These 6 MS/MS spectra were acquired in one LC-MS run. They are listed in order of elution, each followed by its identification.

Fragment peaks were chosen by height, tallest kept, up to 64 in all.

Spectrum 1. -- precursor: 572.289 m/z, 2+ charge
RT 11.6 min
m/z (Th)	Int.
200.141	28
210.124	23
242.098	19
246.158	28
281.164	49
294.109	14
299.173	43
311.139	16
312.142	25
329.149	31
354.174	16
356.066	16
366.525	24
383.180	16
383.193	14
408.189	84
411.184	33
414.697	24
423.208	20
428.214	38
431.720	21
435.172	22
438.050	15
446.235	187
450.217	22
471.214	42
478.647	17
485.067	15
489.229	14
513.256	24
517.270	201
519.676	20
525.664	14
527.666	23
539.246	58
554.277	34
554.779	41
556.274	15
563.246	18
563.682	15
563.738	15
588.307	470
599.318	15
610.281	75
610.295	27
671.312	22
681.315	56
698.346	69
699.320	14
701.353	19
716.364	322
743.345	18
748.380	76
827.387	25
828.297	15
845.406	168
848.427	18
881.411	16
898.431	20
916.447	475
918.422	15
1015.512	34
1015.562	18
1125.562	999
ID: QVAEQAAAEAR
Assignment confidence: 0.99
Also possible: -
Molecular formula: C46H78N16O18; Calculated monoisotopic mass: 1142.5680 Da; From protein: Translation initiation factor IF-2 (infB, Q9AC25); Neutral mass: 1142.563 Da
Peaks accounted for:
y2 246.158
y4 446.235
y5 517.270
y6 588.307
y7 716.364
y8 845.406
y8++ 423.208
y9 916.447
y10 1015.512
b3 299.173
b4 428.214
b5 556.274
b7 698.346
b9 898.431
y8-H2O 827.387
y8-NH3++ 414.697
y9-NH3++ 450.217
b2-H2O 210.124
b3-H2O 281.164
b4-NH3 411.184
b5-NH3 539.246
b6-NH3 610.281
b7-NH3 681.315
b9-NH3 881.411
a2 200.141

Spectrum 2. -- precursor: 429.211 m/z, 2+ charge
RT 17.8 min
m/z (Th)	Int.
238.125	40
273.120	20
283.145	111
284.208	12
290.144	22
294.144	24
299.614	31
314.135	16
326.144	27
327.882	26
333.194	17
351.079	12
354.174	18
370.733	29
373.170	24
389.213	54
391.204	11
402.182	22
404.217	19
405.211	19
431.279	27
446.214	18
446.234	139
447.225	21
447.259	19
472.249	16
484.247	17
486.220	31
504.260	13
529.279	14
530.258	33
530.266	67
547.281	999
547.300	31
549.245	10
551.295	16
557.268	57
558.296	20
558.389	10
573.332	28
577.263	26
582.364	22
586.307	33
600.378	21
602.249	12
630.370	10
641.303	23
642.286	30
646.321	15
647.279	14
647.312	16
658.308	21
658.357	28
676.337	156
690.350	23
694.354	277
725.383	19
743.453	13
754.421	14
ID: YFTGVDR
Assignment confidence: 0.99
Also possible: -
Molecular formula: C39H56N10O12; Calculated monoisotopic mass: 856.4079 Da; From protein: N-acetyl-glucosamine/N-acetyl-chitin oligosaccharide outer membrane transporter nagA (nagA, A0A0H3C6W8); Neutral mass: 856.407 Da
Peaks accounted for:
y2 290.144
y3 389.213
y4 446.234
y5 547.281
y6 694.354
y2-NH3 273.120
y5-NH3 530.258
y6-H2O 676.337
a2 283.145
int. TGVD 373.170
int. FTGV 405.211

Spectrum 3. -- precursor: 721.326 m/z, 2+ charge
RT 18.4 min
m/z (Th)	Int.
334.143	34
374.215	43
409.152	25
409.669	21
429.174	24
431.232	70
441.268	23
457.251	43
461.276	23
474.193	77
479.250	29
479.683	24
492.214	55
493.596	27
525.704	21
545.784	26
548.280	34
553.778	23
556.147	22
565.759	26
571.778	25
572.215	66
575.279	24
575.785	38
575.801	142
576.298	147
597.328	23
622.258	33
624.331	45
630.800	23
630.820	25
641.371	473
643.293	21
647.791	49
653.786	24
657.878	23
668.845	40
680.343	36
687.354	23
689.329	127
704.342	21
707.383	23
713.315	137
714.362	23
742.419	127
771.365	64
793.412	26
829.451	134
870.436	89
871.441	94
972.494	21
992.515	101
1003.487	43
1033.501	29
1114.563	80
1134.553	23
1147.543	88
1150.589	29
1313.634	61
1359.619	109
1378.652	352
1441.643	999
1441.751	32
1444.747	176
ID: FM[Oxidation]NYVM[Oxidation]YEGKK
Assignment confidence: 0.90
Also possible: -
Molecular formula: C65H96N14O19S2; Calculated monoisotopic mass: 1440.6418 Da; From protein: Small ribosomal subunit protein uS7 (rpsG, B8H415); Neutral mass: 1440.637 Da
Peaks accounted for:
y4 461.276
y5 624.331
y6 771.365
y7 870.436
y8 1033.501
y9 1147.543
y10++ 647.791
b3 409.152
b4 572.215
y9-NH3++ 565.759
p-CH4SO++ 689.329
p 1441.643
y7 isotope 871.441

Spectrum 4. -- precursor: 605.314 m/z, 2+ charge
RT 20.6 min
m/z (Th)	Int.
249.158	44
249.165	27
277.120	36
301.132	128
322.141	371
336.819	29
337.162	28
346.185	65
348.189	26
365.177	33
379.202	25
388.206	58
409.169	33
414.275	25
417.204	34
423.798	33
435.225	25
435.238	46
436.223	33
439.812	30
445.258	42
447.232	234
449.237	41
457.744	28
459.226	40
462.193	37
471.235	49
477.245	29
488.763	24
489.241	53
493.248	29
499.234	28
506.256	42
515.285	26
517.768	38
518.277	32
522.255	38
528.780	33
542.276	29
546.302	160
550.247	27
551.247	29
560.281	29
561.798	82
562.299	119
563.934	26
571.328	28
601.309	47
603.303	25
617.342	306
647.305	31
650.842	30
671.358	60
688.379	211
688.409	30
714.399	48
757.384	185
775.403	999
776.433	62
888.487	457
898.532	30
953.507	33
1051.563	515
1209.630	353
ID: SAYLSAAVYHK
Assignment confidence: 0.99
Also possible: -
Molecular formula: C56H84N14O16; Calculated monoisotopic mass: 1208.6190 Da; From protein: TonB-dependent maltose outer membrane transporter malA (malA, A0A0H3C8W8); Neutral mass: 1208.613 Da
Peaks accounted for:
y3 447.232
y4 546.302
y5 617.342
y6 688.379
y7 775.403
y7++ 388.206
y8 888.487
y9 1051.563
y10++ 561.798
b3 322.141
b4 435.225
b5 522.255
y6-NH3 671.358
y7-H2O++ 379.202
y9-NH3++ 517.768
p 1209.630
int. YH 301.132
int. AYL 348.189
int. AVYH 471.235

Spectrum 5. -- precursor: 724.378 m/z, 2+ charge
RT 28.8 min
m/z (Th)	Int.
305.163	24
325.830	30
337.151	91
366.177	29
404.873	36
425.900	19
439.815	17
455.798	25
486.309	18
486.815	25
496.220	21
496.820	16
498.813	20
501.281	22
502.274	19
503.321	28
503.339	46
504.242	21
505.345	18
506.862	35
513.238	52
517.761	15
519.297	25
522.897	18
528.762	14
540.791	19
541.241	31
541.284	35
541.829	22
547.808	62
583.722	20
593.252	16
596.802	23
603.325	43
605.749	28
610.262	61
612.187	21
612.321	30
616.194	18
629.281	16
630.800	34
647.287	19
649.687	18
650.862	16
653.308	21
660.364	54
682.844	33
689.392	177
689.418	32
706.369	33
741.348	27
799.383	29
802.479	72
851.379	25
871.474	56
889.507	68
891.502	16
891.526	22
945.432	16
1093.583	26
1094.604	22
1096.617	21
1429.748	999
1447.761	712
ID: EPQGFSLGEISKR
Assignment confidence: 0.90
Also possible: -
Molecular formula: C63H102N18O21; Calculated monoisotopic mass: 1446.7467 Da; From protein: Stalk-specific protein X (stpX, A0A0H3C927); Neutral mass: 1446.741 Da
Peaks accounted for:
y4 503.321
y6 689.392
y7 802.479
y8 889.507
y10 1093.583
b9 945.432
y4-NH3 486.309
y12-H2O++ 650.862
b3-H2O 337.151
b5-H2O 541.241
b7-H2O 741.348

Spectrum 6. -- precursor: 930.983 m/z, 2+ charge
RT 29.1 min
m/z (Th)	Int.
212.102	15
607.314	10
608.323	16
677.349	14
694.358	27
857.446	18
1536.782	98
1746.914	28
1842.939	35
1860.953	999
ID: NPLPNASPGGVPNTEAIGR
Assignment confidence: 0.90
Also possible: -
Molecular formula: C79H129N25O27; Calculated monoisotopic mass: 1859.9490 Da; From protein: NADH-quinone oxidoreductase subunit J (nuoJ, A0A0H3C9B2); Neutral mass: 1859.951 Da
Peaks accounted for:
y8 857.446
y16 1536.782
y18 1746.914
b2 212.102
b6 607.314
b7 694.358
p 1860.953

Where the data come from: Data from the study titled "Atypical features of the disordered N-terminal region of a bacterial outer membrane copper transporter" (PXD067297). The specimen is from Caulobacter vibrioides NA1000. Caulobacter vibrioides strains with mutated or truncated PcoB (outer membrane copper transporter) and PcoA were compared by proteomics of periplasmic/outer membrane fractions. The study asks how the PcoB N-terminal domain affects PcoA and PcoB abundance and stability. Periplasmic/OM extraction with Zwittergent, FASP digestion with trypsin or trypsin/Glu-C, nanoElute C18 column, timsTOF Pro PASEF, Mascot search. The sample: strain: NA1000; medium: PYE. The peptides result from digestion with trypsin. The measurements were made on timsTOF Pro.